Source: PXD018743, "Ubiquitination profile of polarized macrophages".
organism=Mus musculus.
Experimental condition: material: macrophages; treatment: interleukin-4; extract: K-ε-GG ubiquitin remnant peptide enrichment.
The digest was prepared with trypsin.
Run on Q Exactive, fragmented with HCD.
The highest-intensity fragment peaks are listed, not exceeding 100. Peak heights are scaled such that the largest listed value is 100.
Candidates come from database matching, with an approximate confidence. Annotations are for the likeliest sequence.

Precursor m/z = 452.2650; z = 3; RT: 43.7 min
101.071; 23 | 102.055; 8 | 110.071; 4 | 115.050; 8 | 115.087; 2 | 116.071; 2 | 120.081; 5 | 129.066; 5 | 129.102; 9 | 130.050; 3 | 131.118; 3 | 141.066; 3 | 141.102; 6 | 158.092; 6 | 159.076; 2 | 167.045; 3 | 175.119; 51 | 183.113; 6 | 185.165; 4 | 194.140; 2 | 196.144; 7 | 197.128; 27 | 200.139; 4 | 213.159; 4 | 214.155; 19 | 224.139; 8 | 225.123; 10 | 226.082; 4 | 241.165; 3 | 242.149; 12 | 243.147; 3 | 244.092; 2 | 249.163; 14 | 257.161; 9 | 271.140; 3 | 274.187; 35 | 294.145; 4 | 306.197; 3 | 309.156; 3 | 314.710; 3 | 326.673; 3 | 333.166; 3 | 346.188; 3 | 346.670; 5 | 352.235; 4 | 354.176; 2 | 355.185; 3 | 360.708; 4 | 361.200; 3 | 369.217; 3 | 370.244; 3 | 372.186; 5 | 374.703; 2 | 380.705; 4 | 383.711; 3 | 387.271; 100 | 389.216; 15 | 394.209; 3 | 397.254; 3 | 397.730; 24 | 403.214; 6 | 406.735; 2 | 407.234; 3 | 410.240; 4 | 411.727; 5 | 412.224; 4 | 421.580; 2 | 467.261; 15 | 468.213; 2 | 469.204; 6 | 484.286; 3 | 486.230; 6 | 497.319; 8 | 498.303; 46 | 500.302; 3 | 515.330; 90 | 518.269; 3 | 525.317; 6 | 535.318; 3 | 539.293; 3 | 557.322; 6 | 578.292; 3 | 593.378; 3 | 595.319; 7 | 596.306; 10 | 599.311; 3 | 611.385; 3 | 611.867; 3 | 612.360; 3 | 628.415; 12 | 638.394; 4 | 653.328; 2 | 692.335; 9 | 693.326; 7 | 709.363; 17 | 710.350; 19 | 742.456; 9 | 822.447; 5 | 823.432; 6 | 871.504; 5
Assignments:
| m/z | ion |
|---|---|
| 101.071 | a1 |
| 102.055 | immonium E |
| 158.092 | y1-NH3 |
| 175.119 | y1 |
| 185.165 | LV-CO internal |
| 194.140 | y3++ |
| 213.159 | LV internal |
| 214.155 | a2 |
| 224.139 | b2-H2O |
| 225.123 | b2-NH3 |
| 226.082 | EN-H2O internal |
| 242.149 | b2 |
| 244.092 | EN internal |
| 257.161 | y2-NH3 |
| 274.187 | y2 |
| 306.197 | y5-NH3++ |
| 314.710 | y5++ |
| 354.176 | K(gg)E-H2O internal |
| 355.185 | b5-H2O++ |
| 370.244 | y3-NH3 |
| 372.186 | K(gg)E internal |
| 387.271 | y3 |
| 411.727 | b6-H2O++ |
| 467.261 | b3-NH3 |
| 484.286 | b3 |
| 486.230 | K(gg)EN internal |
| 497.319 | y4-H2O |
| 498.303 | y4-NH3 |
| 515.330 | y4 |
| 557.322 | y8++ |
| 595.319 | b4-H2O |
| 596.306 | b4-NH3 |
| 599.311 | LK(gg)EN internal |
| 611.385 | y5-NH3 |
| 628.415 | y5 |
| 709.363 | b5-H2O |
| 710.350 | b5-NH3 |
| 742.456 | y6 |
| 822.447 | b6-H2O |
| 823.432 | b6-NH3 |
| 871.504 | y7 |
Peptide candidates:
* QLK(gg)ENLQLVR | confident, 99%
Monoisotopic mass: 1353.7728 Da
Bond coverage: 8 of 9
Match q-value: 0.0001
Source protein: Ras and Rab interactor 2 (Rin2, Q9D684)
Protein positions: 632-641